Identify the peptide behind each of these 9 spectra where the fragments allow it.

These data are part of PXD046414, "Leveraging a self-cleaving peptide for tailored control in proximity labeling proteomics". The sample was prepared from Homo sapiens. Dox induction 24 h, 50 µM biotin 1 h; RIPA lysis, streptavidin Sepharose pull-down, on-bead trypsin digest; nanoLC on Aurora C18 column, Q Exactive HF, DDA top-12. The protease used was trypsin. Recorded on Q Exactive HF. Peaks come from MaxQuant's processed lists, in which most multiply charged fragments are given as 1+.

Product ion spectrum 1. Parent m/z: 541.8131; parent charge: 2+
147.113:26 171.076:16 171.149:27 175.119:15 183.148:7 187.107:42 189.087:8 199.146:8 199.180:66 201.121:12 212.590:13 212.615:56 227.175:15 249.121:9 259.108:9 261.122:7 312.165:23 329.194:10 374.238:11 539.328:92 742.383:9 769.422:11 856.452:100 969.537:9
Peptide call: IISTEPLPGR
Probability: 0.99
Fragment ions:
147.113 26 ?
171.076 16 int. ST-18
171.149 27 ?
175.119 15 y1
183.148 7 ?
187.107 42 ?
189.087 8 int. ST
199.146 8 ?
199.180 66 a2
201.121 12 int. IS
212.590 13 ?
212.615 56 ?
227.175 15 b2
249.121 9 ?
259.108 9 ?
261.122 7 ?
312.165 23 y3-17
329.194 10 y3
374.238 11 ?
539.328 92 y5
742.383 9 ?
769.422 11 y7
856.452 100 y8
969.537 9 y9

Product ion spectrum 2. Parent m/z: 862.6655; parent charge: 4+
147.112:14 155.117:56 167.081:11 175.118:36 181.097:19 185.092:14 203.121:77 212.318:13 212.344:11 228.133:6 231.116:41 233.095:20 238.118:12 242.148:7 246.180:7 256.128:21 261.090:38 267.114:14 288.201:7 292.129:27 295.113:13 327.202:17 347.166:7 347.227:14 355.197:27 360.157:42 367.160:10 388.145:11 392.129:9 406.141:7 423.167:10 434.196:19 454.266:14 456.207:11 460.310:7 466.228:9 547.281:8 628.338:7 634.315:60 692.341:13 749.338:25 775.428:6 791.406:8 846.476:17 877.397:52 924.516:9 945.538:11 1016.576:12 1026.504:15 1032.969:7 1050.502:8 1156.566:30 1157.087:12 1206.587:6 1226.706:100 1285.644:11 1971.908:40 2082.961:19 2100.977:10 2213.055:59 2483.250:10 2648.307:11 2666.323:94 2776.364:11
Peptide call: VMEM(ox)YQPSAVVLQCGADSLSGDRLGCFNLTVK
Probability: 0.60
Fragment ions:
147.112 14 y1
155.117 56 ?
167.081 11 ?
175.118 36 ?
181.097 19 ?
185.092 14 ?
203.121 77 a2
212.318 13 ?
212.344 11 ?
228.133 6 ?
231.116 41 b2
233.095 20 ?
238.118 12 ?
242.148 7 ?
246.180 7 y2
256.128 21 ?
261.090 38 ?
267.114 14 ?
288.201 7 ?
292.129 27 ?
295.113 13 ?
327.202 17 ?
347.166 7 ?
347.227 14 y3
355.197 27 ?
360.157 42 b3
367.160 10 ?
388.145 11 ?
392.129 9 ?
406.141 7 ?
423.167 10 ?
434.196 19 ?
454.266 14 ?
456.207 11 ?
460.310 7 y4
466.228 9 ?
547.281 8 ?
628.338 7 ?
634.315 60 ?
692.341 13 ?
749.338 25 ?
775.428 6 ?
791.406 8 ?
846.476 17 ?
877.397 52 ?
924.516 9 ?
945.538 11 ?
1016.576 12 ?
1026.504 15 ?
1032.969 7 ?
1050.502 8 ?
1156.566 30 ?
1157.087 12 ?
1206.587 6 ?
1226.706 100 ?
1285.644 11 ?
1971.908 40 ?
2082.961 19 ?
2100.977 10 ?
2213.055 59 ?
2483.250 10 ?
2648.307 11 ?
2666.323 94 ?
2776.364 11 ?

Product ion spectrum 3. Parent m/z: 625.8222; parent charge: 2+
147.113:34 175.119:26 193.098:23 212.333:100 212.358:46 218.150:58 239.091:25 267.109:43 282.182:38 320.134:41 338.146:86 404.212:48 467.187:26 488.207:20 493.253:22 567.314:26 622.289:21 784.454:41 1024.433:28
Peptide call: EAHEPLAVADAK
Probability: 0.90
Fragment ions:
147.113 34 y1
175.119 26 ?
193.098 23 ?
212.333 100 ?
212.358 46 ?
218.150 58 y2
239.091 25 ?
267.109 43 int. HE
282.182 38 int. PLA
320.134 41 b3-18
338.146 86 b3
404.212 48 y4
467.187 26 b4
488.207 20 ?
493.253 22 ?
567.314 26 int. PLAVAD
622.289 21 ?
784.454 41 y8
1024.433 28 ?

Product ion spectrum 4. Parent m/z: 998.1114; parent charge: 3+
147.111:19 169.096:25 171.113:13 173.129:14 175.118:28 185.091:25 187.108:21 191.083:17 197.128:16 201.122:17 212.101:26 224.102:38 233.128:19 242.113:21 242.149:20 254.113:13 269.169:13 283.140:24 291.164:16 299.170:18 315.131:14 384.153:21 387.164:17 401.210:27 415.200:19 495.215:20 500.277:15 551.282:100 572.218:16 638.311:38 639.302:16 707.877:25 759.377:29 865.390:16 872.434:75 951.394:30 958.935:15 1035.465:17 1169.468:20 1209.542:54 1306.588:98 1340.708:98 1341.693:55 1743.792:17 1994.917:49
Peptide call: SMPAVMM(ox)QNYPGSYLPSSYSFSPYGSK
Probability: 0.45
Also possible: SMPAVM(ox)MQNYPGSYLPSSYSFSPYGSK (confidence 0.40)
Positional isomers that this scan does not fully resolve.
Fragment ions for the first candidate:
147.111 19 y1
169.096 25 ?
171.113 13 ?
173.129 14 ?
175.118 28 ?
185.091 25 ?
187.108 21 ?
191.083 17 a2
197.128 16 ?
201.122 17 ?
212.101 26 ?
224.102 38 int. PGS-18
233.128 19 ?
242.113 21 int. PGS
242.149 20 ?
254.113 13 ?
269.169 13 ?
283.140 24 ?
291.164 16 y3
299.170 18 ?
315.131 14 ?
384.153 21 ?
387.164 17 b4
401.210 27 ?
415.200 19 ?
495.215 20 ?
500.277 15 ?
551.282 100 y5
572.218 16 ?
638.311 38 y6
639.302 16 ?
707.877 25 ?
759.377 29 ?
865.390 16 ?
872.434 75 ?
951.394 30 ?
958.935 15 ?
1035.465 17 y9
1169.468 20 b10
1209.542 54 y11
1306.588 98 y12
1340.708 98 ?
1341.693 55 ?
1743.792 17 ?
1994.917 49 ?

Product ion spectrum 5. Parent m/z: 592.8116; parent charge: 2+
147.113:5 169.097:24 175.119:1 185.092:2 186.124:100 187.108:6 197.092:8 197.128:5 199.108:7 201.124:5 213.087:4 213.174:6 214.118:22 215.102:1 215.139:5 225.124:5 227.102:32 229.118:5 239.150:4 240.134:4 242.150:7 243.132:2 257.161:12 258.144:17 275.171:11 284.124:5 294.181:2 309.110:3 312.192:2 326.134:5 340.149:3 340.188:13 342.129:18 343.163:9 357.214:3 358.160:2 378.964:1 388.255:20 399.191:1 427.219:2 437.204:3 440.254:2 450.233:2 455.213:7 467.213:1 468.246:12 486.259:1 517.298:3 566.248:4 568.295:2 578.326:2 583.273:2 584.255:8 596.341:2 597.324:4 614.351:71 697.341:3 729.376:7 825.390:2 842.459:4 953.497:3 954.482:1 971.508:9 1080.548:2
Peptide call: (pyro)-QLTEELQNVK
Probability: 0.90
Fragment ions:
147.113 5 y1
169.097 24 ?
175.119 1 ?
185.092 2 ?
186.124 100 ?
187.108 6 ?
197.092 8 ?
197.128 5 a2
199.108 7 ?
201.124 5 ?
213.087 4 ?
213.174 6 ?
214.118 22 ?
215.102 1 ?
215.139 5 ?
225.124 5 b2
227.102 32 ?
229.118 5 ?
239.150 4 ?
240.134 4 ?
242.150 7 ?
243.132 2 ?
257.161 12 ?
258.144 17 ?
275.171 11 ?
284.124 5 ?
294.181 2 ?
309.110 3 ?
312.192 2 ?
326.134 5 ?
340.149 3 ?
340.188 13 ?
342.129 18 ?
343.163 9 ?
357.214 3 ?
358.160 2 ?
378.964 1 ?
388.255 20 ?
399.191 1 ?
427.219 2 a4
437.204 3 b4-18
440.254 2 ?
450.233 2 ?
455.213 7 b4
467.213 1 ?
468.246 12 ?
486.259 1 ?
517.298 3 ?
566.248 4 b5-18
568.295 2 ?
578.326 2 ?
583.273 2 ?
584.255 8 b5
596.341 2 ?
597.324 4 ?
614.351 71 ?
697.341 3 b6
729.376 7 ?
825.390 2 ?
842.459 4 ?
953.497 3 ?
954.482 1 ?
971.508 9 ?
1080.548 2 ?

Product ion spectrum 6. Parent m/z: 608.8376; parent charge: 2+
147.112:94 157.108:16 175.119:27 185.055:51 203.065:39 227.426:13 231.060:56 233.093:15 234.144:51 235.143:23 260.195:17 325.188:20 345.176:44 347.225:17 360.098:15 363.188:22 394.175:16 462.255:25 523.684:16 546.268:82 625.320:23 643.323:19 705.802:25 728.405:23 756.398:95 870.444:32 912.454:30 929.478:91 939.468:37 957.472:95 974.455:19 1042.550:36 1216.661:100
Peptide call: RPYEPINSIK
Probability: 0.99
Fragment ions:
147.112 94 y1
157.108 16 ?
175.119 27 ?
185.055 51 ?
203.065 39 ?
227.426 13 ?
231.060 56 ?
233.093 15 ?
234.144 51 ?
235.143 23 ?
260.195 17 y2
325.188 20 int. PIN
345.176 44 ?
347.225 17 y3
360.098 15 ?
363.188 22 ?
394.175 16 ?
462.255 25 ?
523.684 16 ?
546.268 82 b4
625.320 23 ?
643.323 19 b5
705.802 25 ?
728.405 23 a6
756.398 95 b6
870.444 32 b7
912.454 30 ?
929.478 91 a8
939.468 37 b8-18
957.472 95 b8
974.455 19 ?
1042.550 36 y9-18
1216.661 100 p

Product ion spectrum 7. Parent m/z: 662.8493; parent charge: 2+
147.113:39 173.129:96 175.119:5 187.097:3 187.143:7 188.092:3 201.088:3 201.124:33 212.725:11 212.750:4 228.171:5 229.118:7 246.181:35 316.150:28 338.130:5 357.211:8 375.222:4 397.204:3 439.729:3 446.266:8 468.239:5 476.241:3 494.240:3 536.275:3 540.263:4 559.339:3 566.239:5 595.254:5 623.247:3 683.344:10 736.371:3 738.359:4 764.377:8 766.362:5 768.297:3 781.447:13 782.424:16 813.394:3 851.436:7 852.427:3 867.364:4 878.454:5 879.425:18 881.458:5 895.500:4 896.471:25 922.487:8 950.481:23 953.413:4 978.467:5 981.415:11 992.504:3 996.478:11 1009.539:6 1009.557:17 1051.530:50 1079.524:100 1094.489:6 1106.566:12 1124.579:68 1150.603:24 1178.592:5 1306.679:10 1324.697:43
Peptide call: LLHAEEWAEVK
Probability: 0.90
Fragment ions:
147.113 39 y1
173.129 96 ?
175.119 5 ?
187.097 3 ?
187.143 7 ?
188.092 3 ?
201.088 3 ?
201.124 33 ?
212.725 11 ?
212.750 4 ?
228.171 5 y2-18
229.118 7 ?
246.181 35 y2
316.150 28 ?
338.130 5 ?
357.211 8 y3-18
375.222 4 y3
397.204 3 ?
439.729 3 ?
446.266 8 y4
468.239 5 ?
476.241 3 ?
494.240 3 ?
536.275 3 ?
540.263 4 b9^2
559.339 3 ?
566.239 5 ?
595.254 5 ?
623.247 3 ?
683.344 10 ?
736.371 3 ?
738.359 4 ?
764.377 8 ?
766.362 5 ?
768.297 3 ?
781.447 13 ?
782.424 16 ?
813.394 3 ?
851.436 7 ?
852.427 3 ?
867.364 4 ?
878.454 5 ?
879.425 18 b7
881.458 5 ?
895.500 4 ?
896.471 25 ?
922.487 8 a8
950.481 23 b8
953.413 4 ?
978.467 5 ?
981.415 11 ?
992.504 3 ?
996.478 11 ?
1009.539 6 ?
1009.557 17 ?
1051.530 50 a9
1079.524 100 b9
1094.489 6 ?
1106.566 12 ?
1124.579 68 ?
1150.603 24 ?
1178.592 5 b10
1306.679 10 ?
1324.697 43 p

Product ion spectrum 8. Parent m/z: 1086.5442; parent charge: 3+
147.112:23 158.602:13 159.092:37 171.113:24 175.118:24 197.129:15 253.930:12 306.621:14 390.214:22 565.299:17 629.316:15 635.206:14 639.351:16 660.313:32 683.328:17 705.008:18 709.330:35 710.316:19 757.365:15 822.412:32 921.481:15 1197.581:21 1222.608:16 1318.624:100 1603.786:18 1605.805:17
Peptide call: IGAFLHSQGTGQLADGTPTGQDALVLGFDWGK
Probability: 0.90
Fragment ions:
147.112 23 y1
158.602 13 ?
159.092 37 immonium W
171.113 24 b2
175.118 24 ?
197.129 15 ?
253.930 12 ?
306.621 14 ?
390.214 22 y3
565.299 17 ?
629.316 15 ?
635.206 14 ?
639.351 16 b6
660.313 32 ?
683.328 17 ?
705.008 18 ?
709.330 35 y6
710.316 19 ?
757.365 15 ?
822.412 32 y7
921.481 15 y8
1197.581 21 b12
1222.608 16 ?
1318.624 100 ?
1603.786 18 y15
1605.805 17 ?

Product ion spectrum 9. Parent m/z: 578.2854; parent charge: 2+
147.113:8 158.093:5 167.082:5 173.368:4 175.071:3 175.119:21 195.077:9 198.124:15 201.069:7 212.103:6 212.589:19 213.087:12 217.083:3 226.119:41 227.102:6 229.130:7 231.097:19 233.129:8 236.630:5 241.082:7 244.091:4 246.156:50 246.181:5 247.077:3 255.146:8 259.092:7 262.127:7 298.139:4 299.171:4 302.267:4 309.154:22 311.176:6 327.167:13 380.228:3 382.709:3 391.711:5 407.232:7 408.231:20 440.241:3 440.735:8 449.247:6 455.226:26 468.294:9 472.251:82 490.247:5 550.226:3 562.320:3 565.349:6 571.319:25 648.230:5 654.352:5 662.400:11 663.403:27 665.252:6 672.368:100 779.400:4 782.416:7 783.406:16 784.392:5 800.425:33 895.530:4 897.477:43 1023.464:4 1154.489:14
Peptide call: EEPQTVPEAR
Probability: 0.99
Fragment ions:
147.113 8 ?
158.093 5 y1-17
167.082 5 ?
173.368 4 ?
175.071 3 ?
175.119 21 y1
195.077 9 ?
198.124 15 int. PQ-28
201.069 7 ?
212.103 6 ?
212.589 19 ?
213.087 12 ?
217.083 3 ?
226.119 41 int. PQ
227.102 6 int. EP
229.130 7 y2-17
231.097 19 a2
233.129 8 ?
236.630 5 ?
241.082 7 b2-18
244.091 4 ?
246.156 50 y2
246.181 5 ?
247.077 3 ?
255.146 8 ?
259.092 7 b2
262.127 7 ?
298.139 4 int. PEA
299.171 4 ?
302.267 4 ?
309.154 22 int. PQT-18
311.176 6 ?
327.167 13 int. PQT
380.228 3 ?
382.709 3 ?
391.711 5 y7-18^2
407.232 7 ?
408.231 20 ?
440.241 3 y8-18^2
440.735 8 ?
449.247 6 y8^2
455.226 26 y4-17
468.294 9 ?
472.251 82 y4
490.247 5 ?
550.226 3 ?
562.320 3 ?
565.349 6 ?
571.319 25 y5
648.230 5 ?
654.352 5 y6-18
662.400 11 ?
663.403 27 ?
665.252 6 ?
672.368 100 y6
779.400 4 ?
782.416 7 y7-18
783.406 16 y7-17
784.392 5 ?
800.425 33 y7
895.530 4 ?
897.477 43 y8
1023.464 4 ?
1154.489 14 ?